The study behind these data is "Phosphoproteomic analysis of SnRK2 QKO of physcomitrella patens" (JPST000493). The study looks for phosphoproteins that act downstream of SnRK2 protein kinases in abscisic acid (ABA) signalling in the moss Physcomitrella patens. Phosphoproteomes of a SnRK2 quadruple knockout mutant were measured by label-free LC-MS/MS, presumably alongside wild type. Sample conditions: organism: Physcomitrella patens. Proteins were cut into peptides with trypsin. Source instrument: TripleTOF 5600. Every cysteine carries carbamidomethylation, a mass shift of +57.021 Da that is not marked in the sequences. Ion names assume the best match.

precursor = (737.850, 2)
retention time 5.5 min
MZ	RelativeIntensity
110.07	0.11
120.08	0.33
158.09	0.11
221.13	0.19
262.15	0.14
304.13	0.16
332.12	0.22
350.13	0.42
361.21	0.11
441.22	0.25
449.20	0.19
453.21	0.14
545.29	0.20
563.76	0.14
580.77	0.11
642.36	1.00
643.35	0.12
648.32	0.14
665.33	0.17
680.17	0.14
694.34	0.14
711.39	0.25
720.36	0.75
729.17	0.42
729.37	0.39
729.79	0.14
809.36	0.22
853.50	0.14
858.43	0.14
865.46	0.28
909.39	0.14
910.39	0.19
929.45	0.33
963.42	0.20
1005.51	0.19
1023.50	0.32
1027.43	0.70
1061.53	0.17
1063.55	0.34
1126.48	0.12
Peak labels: 665.33 y6, 909.39 y8 +ED, 453.21 b4, 158.09 y1-NH3, 648.32 y6-NH3, 110.07 immonium H, 120.08 immonium F
Leading candidate: LDSHLEDQFASGR, moderate; alternatively LDSHIEDQFASGR, very low